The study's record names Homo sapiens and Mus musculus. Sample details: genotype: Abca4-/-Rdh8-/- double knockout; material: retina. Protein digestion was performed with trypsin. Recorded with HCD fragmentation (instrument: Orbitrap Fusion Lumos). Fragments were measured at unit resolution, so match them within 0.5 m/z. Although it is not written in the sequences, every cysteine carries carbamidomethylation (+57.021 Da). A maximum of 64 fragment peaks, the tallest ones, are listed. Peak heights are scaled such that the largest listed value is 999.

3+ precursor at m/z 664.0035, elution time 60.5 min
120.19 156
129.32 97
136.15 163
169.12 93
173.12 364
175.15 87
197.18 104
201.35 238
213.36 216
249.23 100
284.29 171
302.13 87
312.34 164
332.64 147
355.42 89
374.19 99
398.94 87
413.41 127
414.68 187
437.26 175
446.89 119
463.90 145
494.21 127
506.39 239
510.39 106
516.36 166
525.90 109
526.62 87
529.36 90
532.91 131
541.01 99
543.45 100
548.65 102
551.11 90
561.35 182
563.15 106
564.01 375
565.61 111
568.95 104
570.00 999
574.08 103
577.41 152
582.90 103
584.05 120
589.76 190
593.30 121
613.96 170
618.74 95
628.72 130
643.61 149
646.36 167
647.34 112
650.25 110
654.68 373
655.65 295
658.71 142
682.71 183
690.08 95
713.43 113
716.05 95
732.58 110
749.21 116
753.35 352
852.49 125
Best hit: GFGHIGIAVPDVYSACK[Carbamyl]R
Match probability: 0.90
Mods: carbamylation on K17; Calculated mass: 1988.9891 Da; Precursor error: -0.2 ppm; Bond coverage: 7 of 17; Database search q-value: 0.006
Peak labels:
ion	m/z
immonium F	120.19
immonium Y	136.15
y1	175.15
y3	506.39
b11(2+)	532.91
y9(2+)	570.00
y4	577.41
y11(2+)	654.68
b8	753.35
b9	852.49